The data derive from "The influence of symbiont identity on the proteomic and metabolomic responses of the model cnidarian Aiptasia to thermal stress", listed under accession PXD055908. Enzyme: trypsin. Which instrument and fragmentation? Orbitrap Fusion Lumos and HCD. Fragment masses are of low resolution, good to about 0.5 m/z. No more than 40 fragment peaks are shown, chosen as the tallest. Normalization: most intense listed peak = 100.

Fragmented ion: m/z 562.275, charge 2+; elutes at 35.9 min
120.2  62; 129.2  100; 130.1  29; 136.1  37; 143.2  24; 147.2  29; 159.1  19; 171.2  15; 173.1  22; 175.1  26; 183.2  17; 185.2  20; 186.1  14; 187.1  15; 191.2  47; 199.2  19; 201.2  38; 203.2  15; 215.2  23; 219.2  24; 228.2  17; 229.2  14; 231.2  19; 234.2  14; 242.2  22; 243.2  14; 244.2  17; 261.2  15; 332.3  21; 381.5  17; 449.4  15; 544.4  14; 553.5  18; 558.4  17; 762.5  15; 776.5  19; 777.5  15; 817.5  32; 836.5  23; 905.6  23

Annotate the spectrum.
* 120.2 = immonium F
* 129.2 = y1-H2O
* 147.2 = y1
* 191.2 = a2
* 201.2 = b2-H2O
* 219.2 = b2
* 244.2 = y2-NH3
* 261.2 = y2
* 332.3 = y3
* 553.5 = prec-H2O++
* 558.4 = y5-H2O
* 776.5 = y7
* 905.6 = y8

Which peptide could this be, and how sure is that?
{"AFEAELMANK": 0.99}

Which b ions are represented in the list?
b2.